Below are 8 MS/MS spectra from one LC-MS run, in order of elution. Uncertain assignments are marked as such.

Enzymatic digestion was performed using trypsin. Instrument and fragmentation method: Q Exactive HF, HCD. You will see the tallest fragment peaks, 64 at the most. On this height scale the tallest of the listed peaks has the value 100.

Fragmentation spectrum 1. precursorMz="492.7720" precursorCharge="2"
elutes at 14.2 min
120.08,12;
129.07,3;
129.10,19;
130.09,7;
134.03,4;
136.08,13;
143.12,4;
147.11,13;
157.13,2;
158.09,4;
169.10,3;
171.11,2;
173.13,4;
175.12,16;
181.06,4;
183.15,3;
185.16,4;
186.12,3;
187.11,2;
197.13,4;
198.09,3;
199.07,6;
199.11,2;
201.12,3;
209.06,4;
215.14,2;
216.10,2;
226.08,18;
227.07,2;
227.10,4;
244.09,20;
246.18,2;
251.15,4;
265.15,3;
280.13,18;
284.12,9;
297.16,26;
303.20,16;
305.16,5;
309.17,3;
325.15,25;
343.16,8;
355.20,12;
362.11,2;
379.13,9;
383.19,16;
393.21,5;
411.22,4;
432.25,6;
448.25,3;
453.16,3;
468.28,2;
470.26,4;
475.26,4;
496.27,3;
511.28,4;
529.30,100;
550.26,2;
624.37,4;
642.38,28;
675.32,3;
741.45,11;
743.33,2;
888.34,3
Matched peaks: {"129.10": "y1-H2O", "130.09": "y1-NH3", "147.11": "y1", "199.11": "internal PE-CO", "216.10": "a2", "226.08": "b2-H2O", "227.07": "b2-NH3", "227.10": "internal PE", "244.09": "b2", "246.18": "y2", "265.15": "y5++", "284.12": "internal PEG", "303.20": "y3", "325.15": "b3-H2O", "343.16": "b3", "383.19": "internal PEGV", "432.25": "y4", "511.28": "y5-H2O", "529.30": "y5", "624.37": "y6-H2O", "642.38": "y6", "741.45": "y7"}
Match: ENVLPEGVK
Reliability: almost certain, 99%
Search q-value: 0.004

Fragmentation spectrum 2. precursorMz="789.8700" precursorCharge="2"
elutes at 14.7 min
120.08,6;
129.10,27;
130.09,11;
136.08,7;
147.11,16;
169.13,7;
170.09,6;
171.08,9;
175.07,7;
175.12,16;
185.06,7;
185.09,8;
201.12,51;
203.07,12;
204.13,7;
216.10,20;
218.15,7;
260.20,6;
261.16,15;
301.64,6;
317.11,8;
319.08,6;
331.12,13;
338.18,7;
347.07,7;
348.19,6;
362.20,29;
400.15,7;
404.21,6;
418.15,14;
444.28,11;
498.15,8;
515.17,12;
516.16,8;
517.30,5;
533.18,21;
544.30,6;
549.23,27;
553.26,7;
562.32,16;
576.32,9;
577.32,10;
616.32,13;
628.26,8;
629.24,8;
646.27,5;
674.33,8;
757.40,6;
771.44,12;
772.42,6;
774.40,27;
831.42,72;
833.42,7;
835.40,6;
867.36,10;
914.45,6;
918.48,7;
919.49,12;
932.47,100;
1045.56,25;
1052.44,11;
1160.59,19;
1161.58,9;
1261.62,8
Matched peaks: {"129.10": "y1-H2O", "130.09": "y1-NH3", "147.11": "y1", "175.07": "a2", "185.06": "b2-H2O", "201.12": "internal SL", "203.07": "b2", "204.13": "y2", "216.10": "internal NT", "261.16": "y3", "317.11": "b3", "331.12": "internal DNT", "362.20": "y4", "400.15": "b4-H2O", "418.15": "b4", "515.17": "b5-H2O", "516.16": "b5-NH3", "533.18": "b5", "562.32": "y6", "628.26": "b6-H2O", "629.24": "b6-NH3", "646.27": "b6", "774.40": "y8", "831.42": "y9", "914.45": "y10-H2O", "932.47": "y10", "1045.56": "y11", "1160.59": "y12", "1261.62": "y13"}
Match: SDNTDITGPDSLTGGK picked at isotope +1
Reliability: almost certain, 99%
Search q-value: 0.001

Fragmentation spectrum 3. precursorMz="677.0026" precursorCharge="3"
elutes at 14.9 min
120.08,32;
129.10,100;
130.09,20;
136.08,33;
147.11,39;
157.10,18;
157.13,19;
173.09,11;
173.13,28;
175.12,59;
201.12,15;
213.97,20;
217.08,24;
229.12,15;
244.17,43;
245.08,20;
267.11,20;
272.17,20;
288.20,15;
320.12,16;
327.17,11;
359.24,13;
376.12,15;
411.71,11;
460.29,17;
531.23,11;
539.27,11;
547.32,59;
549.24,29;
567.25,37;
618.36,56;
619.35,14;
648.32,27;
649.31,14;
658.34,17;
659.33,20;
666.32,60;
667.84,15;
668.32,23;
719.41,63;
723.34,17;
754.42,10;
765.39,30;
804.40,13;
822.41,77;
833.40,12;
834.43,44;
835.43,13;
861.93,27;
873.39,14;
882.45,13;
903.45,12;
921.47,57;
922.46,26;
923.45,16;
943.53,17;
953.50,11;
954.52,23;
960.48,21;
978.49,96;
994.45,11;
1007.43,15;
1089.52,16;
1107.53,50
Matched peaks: {"129.10": "internal VG-CO", "157.10": "internal VG", "173.09": "internal TA", "175.12": "y1", "201.12": "internal VE-CO", "217.08": "internal DT", "229.12": "internal VE", "267.11": "b2", "288.20": "y2", "359.24": "y3", "411.71": "b8++", "460.29": "y4", "547.32": "y5", "549.24": "b5-H2O", "567.25": "b5", "618.36": "y6", "648.32": "b6-H2O", "666.32": "b6", "719.41": "y7", "765.39": "b7", "804.40": "b8-H2O", "822.41": "b8", "834.43": "y8", "903.45": "y9-H2O", "921.47": "b9", "960.48": "y10-H2O", "978.49": "y10"}
Match: EHNSVVVGVEGSDTASTALR picked at isotope +1
Reliability: almost certain, 99%
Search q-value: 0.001

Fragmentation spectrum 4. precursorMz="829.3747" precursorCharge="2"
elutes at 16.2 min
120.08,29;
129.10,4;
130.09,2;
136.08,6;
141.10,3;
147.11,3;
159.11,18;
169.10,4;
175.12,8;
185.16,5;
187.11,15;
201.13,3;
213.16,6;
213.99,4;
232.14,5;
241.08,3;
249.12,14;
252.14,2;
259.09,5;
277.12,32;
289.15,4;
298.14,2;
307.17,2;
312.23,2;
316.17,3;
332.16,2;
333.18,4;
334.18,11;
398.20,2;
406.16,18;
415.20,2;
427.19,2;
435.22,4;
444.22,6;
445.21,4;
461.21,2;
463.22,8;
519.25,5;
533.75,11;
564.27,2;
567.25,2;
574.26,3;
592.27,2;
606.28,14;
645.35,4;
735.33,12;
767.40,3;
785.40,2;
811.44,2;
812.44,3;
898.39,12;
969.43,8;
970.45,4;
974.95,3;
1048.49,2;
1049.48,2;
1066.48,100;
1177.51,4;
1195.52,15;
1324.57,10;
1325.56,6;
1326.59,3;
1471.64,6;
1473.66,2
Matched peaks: nothing assigned
Match: unknown

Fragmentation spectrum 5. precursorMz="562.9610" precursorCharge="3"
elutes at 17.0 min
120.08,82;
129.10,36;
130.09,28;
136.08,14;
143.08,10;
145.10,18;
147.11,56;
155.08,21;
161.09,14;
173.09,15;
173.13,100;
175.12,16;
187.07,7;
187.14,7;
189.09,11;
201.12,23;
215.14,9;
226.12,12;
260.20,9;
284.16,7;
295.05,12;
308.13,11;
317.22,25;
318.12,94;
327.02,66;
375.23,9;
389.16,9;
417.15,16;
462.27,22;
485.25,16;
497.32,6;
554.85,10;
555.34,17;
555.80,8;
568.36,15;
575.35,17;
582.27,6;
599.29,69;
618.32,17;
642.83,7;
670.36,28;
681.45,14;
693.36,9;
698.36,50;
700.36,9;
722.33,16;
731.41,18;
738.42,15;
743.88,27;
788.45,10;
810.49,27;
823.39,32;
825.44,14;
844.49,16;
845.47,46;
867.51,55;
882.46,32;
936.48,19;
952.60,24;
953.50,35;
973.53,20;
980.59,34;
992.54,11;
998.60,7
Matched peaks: {"173.13": "a2", "175.12": "y1", "201.12": "b2", "284.16": "b3-H2O", "375.23": "y3", "555.80": "y9++", "618.32": "y5", "642.83": "y11++", "693.36": "y12++", "731.41": "y6", "743.88": "y13++", "844.49": "y7", "973.53": "y8"}
Match: TVTTSSHELINEISR
Reliability: almost certain, 99%
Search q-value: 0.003

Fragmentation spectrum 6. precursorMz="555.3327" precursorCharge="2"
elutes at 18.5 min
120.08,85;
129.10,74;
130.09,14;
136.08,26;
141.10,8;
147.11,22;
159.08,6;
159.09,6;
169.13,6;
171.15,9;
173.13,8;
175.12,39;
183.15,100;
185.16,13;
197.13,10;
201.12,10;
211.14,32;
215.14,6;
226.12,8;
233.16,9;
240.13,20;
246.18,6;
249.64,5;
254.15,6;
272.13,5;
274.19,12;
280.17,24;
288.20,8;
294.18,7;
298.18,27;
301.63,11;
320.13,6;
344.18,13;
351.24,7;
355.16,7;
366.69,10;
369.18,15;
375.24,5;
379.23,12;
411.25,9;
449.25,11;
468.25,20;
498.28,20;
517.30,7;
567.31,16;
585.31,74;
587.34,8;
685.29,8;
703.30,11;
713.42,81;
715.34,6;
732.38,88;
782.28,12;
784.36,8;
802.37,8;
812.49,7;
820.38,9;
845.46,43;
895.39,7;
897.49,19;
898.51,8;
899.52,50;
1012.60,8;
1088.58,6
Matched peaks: {"129.10": "y1-H2O", "130.09": "y1-NH3", "147.11": "y1", "183.15": "a2", "211.14": "b2", "246.18": "y2", "254.15": "internal PVG", "272.13": "internal VGD", "280.17": "b3-H2O", "298.18": "b3", "369.18": "internal PVGD", "379.23": "b4-H2O", "468.25": "internal PVGDV", "517.30": "y5", "567.31": "internal PVGDVV", "713.42": "y7", "812.49": "y8", "899.52": "y9", "1012.60": "y10"}
Match: PISVPVGDVVK
Reliability: almost certain, 99%
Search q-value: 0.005

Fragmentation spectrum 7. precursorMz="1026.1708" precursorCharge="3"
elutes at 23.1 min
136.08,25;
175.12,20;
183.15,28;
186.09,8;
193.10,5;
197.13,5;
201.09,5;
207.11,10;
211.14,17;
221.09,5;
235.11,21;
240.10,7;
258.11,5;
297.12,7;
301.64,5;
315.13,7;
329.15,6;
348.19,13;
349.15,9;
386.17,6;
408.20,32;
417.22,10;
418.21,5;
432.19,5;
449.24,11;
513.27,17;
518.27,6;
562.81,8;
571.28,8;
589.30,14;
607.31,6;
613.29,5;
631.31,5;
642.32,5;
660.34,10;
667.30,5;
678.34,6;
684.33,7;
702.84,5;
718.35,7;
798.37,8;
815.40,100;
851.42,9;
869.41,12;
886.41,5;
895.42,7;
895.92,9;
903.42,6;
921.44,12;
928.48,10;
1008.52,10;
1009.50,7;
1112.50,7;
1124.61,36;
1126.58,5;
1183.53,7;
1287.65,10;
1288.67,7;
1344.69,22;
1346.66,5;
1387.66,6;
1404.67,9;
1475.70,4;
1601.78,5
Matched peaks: {"136.08": "imm Y", "175.12": "y1", "183.15": "internal PL-CO", "186.09": "internal AN", "193.10": "internal GY-CO", "197.13": "internal VP", "201.09": "internal AE", "207.11": "a2", "211.14": "internal PL", "221.09": "internal GY", "235.11": "b2", "240.10": "internal EQ-H2O", "258.11": "internal EQ", "297.12": "internal ANE-H2O", "315.13": "internal ANE", "329.15": "internal AEQ", "348.19": "b3", "349.15": "internal QGY", "386.17": "internal AANE", "408.20": "y7++", "418.21": "y3", "449.24": "b4", "513.27": "y9++", "518.27": "b5-H2O", "562.81": "y10++", "589.30": "b6-H2O", "607.31": "b6", "631.31": "y5", "660.34": "b7-H2O", "678.34": "b7", "684.33": "y6-H2O", "798.37": "y7-NH3", "815.40": "y7", "903.42": "b9-H2O", "921.44": "b9", "928.48": "y8", "1008.52": "y9-NH3", "1124.61": "y10", "1287.65": "y11", "1344.69": "y12", "1387.66": "b14-NH3", "1404.67": "b14", "1475.70": "b15", "1601.78": "y14"}
Match: SFLTSAANEGQANLAEQGYVPLP[+15.9949]ANVQDR
Reliability: about even, 50%

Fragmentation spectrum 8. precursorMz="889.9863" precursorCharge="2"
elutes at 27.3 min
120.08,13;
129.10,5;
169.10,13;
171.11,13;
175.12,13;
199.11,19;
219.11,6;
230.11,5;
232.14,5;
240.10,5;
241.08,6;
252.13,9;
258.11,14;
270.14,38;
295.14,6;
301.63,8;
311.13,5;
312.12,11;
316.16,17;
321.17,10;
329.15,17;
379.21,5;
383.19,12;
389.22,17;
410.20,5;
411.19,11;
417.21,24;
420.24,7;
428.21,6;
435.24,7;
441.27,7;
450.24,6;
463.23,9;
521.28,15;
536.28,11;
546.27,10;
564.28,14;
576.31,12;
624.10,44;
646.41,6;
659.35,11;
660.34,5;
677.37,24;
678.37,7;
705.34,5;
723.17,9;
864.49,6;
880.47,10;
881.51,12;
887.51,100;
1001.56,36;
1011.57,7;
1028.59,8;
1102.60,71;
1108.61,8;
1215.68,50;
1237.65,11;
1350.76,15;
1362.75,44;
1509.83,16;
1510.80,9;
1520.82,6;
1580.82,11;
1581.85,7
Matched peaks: {"129.10": "y1-H2O", "230.11": "a2", "240.10": "b2-H2O", "241.08": "b2-NH3", "258.11": "b2", "311.13": "b3-H2O", "312.12": "b3-NH3", "321.17": "y3", "329.15": "b3", "410.20": "b4-H2O", "411.19": "b4-NH3", "420.24": "y4", "428.21": "b4", "646.41": "y6", "880.47": "prec-H2O++", "1108.61": "y10", "1237.65": "y11", "1350.76": "y12"}
Match: QEAVLEDAYILLVSSK picked at isotope +1
Reliability: almost certain, 99%
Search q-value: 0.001